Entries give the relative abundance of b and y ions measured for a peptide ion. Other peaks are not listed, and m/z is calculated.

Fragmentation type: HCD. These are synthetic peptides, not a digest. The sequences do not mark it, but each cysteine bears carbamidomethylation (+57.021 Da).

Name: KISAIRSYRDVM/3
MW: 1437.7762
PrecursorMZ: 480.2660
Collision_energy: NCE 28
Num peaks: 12
150.058 5 y1
242.186 2 b2
249.127 1 y2
335.224 1 b6^2+
463.729 1 y7^2+
520.271 1 y8^2+
555.790 3 y9^2+
595.836 2 b10^2+
599.306 100 y10^2+
645.370 1 b11^2+
655.848 91 y11^2+
770.350 1 y6

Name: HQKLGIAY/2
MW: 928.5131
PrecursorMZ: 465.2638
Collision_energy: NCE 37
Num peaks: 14
182.081 100 y1
253.118 35 y2
254.156 1 b4^2+
266.125 52 b2
282.666 4 b5^2+
339.208 3 b6^2+
374.727 4 b7^2+
394.220 10 b3
507.304 7 b4
564.325 21 b5
664.403 5 y6
677.409 9 b6
748.446 4 b7
792.461 2 y7

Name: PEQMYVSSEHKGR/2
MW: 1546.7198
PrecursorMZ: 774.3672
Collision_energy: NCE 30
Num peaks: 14
227.103 44 b2
232.140 10 y2
355.161 86 b3
486.202 42 b4
497.294 16 y4
649.265 16 b5
661.320 39 y11^2+
713.369 17 y6
725.841 17 y12^2+
748.333 13 b6
800.401 100 y7
899.469 70 y8
1062.533 81 y9
1193.573 53 y10

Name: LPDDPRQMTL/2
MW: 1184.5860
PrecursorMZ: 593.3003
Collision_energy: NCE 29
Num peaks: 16
132.102 8 y1
211.144 5 b2
233.150 9 y2
326.171 3 b3
441.198 11 b4
477.229 4 b8^2+
492.249 1 y4
527.753 13 b9^2+
536.758 100 y9^2+
745.403 74 y6
822.410 1 b7
860.429 7 y7
953.451 5 b8
975.456 21 y8
1054.499 3 b9
1072.509 22 y9

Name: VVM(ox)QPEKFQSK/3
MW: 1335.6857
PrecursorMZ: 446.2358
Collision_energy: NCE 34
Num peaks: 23
147.113 9 y1
199.144 11 b2
234.145 21 y2
319.187 1 y5^2+
346.180 4 b3
362.203 10 y3
383.708 1 y6^2+
414.718 1 b7^2+
432.235 19 y7^2+
474.238 4 b4
488.252 10 b8^2+
496.264 2 y8^2+
509.272 23 y4
569.782 23 y9^2+
619.316 17 y10^2+
637.367 17 y5
700.333 2 b6
766.409 9 y6
828.428 3 b7
863.462 100 y7
975.497 10 b8
991.521 6 y8
1138.556 1 y9

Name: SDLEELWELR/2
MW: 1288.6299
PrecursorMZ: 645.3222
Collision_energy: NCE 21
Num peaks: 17
175.119 25 y1
203.066 18 b2
288.203 27 y2
316.150 36 b3
417.246 40 y3
445.193 34 b4
544.293 58 y8^2+
574.235 38 b5
603.325 100 y4
687.320 42 b6
716.409 56 y5
845.452 88 y6
873.399 17 b7
974.494 71 y7
1002.441 12 b8
1087.578 17 y8
1115.526 8 b9

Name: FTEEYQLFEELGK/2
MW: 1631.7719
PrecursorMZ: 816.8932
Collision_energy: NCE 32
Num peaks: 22
147.113 13 y1
204.134 63 y2
249.123 60 b2
317.218 51 y3
378.166 20 b3
446.261 48 y4
507.209 25 b4
563.793 2 y9^2+
575.304 54 y5
670.272 6 b5
722.372 100 y6
743.359 3 y12^2+
798.330 4 b6
835.456 92 y7
911.415 6 b7
963.515 50 y8
1058.483 1 b8
1126.578 78 y9
1255.620 44 y10
1384.663 45 y11
1485.711 11 y12
1486.674 3 b12

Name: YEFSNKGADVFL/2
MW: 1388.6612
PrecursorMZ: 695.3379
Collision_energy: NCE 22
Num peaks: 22
132.102 7 y1
279.170 74 y2
293.113 35 b2
378.239 3 y3
440.182 5 b3
493.266 1 y4
506.722 11 b9^2+
527.214 2 b4
549.285 5 y10^2+
556.256 40 b10^2+
629.791 33 b11^2+
641.257 3 b5
749.419 3 y7
769.352 3 b6
863.462 5 y8
897.410 7 b8
950.494 13 y9
1012.437 18 b9
1097.563 37 y10
1111.505 100 b10
1226.605 2 y11
1258.574 13 b11

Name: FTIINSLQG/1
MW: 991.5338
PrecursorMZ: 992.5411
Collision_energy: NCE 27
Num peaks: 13
204.098 68 y2
249.123 30 b2
317.182 31 y3
362.207 87 b3
404.214 16 y4
475.292 81 b4
518.257 51 y5
589.334 56 b5
631.341 52 y6
676.366 100 b6
744.425 39 y7
789.451 52 b7
917.509 34 b8

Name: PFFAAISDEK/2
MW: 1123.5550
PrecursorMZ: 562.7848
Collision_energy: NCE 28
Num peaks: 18
147.113 9 y1
245.128 71 b2
276.155 19 y2
391.182 4 y3
392.197 23 b3
440.724 2 y8^2+
463.234 14 b4
478.214 16 y4
514.258 1 y9^2+
534.271 13 b5
591.298 14 y5
647.355 6 b6
662.336 26 y6
733.373 41 y7
734.387 19 b7
849.414 6 b8
880.441 100 y8
1027.510 31 y9

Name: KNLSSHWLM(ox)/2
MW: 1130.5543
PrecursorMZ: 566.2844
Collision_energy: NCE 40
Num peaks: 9
166.053 100 y1
243.145 8 b2
279.137 41 y2
334.180 10 b6^2+
465.217 12 y3
602.276 10 y4
667.352 60 b6
853.432 12 b7
889.424 8 y7

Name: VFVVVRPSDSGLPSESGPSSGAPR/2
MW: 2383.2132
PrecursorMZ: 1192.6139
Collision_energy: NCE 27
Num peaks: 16
175.119 5 y1
272.172 6 y2
346.213 4 b3
445.281 3 b4
700.450 13 b6
728.369 4 y8
815.401 20 y9
970.477 3 y20^2+
999.562 100 b9
1020.011 3 y21^2+
1128.528 10 y12
1256.700 12 b12
1385.666 86 y15
1500.693 4 y16
1569.827 8 b15
1684.777 10 y18